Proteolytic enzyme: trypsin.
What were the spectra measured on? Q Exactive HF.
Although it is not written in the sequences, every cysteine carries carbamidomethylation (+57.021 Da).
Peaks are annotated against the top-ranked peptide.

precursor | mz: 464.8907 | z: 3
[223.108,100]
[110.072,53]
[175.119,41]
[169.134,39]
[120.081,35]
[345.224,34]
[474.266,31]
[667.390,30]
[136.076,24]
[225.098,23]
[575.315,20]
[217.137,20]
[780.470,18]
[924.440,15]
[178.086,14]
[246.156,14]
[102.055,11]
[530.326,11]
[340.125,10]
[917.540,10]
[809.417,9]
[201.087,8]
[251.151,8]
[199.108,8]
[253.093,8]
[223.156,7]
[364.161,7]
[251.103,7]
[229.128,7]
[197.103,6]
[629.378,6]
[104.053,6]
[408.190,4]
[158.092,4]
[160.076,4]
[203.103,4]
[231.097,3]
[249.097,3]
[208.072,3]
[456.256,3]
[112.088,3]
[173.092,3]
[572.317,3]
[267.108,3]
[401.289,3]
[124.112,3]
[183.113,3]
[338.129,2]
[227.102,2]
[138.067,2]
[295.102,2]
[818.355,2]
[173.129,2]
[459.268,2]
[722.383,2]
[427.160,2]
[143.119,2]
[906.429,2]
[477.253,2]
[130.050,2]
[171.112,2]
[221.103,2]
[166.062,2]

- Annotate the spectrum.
  175.119: y1+ +R
246.156: y2+ +A
345.224: y3+ +V
474.266: y4+ +E
575.315: y5+ +T
722.383: y6+ +F
809.417: y7+ +S
924.440: y8+ +D
818.355: b7+
158.092: y1-NH3+
229.128: y2-NH3+
456.256: y4-H2O+
906.429: y8-H2O+
217.137: a2+
143.119: int. VA-CO
171.112: int. VA
197.103: int. SH-CO
203.103: int. TE-CO
225.098: int. SH
231.097: int. TE
253.093: int. HD
340.125: int. SHD
427.160: int. SHDS
102.055: imm(E)
104.053: imm(M)
110.072: imm(H)
112.088: imm(R-NH3)
120.081: imm(F)

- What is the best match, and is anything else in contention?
  1) LMSHDSFTEVAR [firm]
Further peaks fit a co-eluting peptide: SYPEHLHELIR (3+, m/z 465.25): b2+ 251.103, y3+ 401.289, y4+ 530.326, y5+ 667.390, y6+ 780.470